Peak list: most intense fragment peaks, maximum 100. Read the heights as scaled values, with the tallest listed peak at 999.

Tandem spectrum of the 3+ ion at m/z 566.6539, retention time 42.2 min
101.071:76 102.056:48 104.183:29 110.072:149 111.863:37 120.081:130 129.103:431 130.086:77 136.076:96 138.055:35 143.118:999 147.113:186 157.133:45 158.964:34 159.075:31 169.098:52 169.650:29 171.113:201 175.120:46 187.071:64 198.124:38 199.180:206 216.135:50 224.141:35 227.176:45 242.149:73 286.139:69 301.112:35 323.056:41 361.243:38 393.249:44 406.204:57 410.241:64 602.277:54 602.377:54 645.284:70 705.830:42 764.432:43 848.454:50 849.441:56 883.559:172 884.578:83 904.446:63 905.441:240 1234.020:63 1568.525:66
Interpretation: AVDANSKEPAIQLTIK
P(correct): 0.90
Could also be: none found
PTMs: none
Molecular formula: C74H128N20O25
Calculated mass: 1696.9359 Da
Mass error: +2.3 ppm
Cleavages seen: 5 of 15
Measured neutral mass: 1696.940 Da
Stretches of unproven order: A1-V2, A4-E8, P9-L13, T14-I15
Peaks accounted for:
  101.071 imm Q
  102.056 imm E
  129.103 y1-H2O
  130.086 y1-NH3
  143.118 a2
  147.113 y1
  171.113 b2
  286.139 b3
  301.112 internal DAN
  361.243 y3
  410.241 internal PAIQ
  883.559 y8

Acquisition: Sample conditions: material: cell pellet. Proteins were subjected to digestion with trypsin. MS/MS acquired on Q Exactive.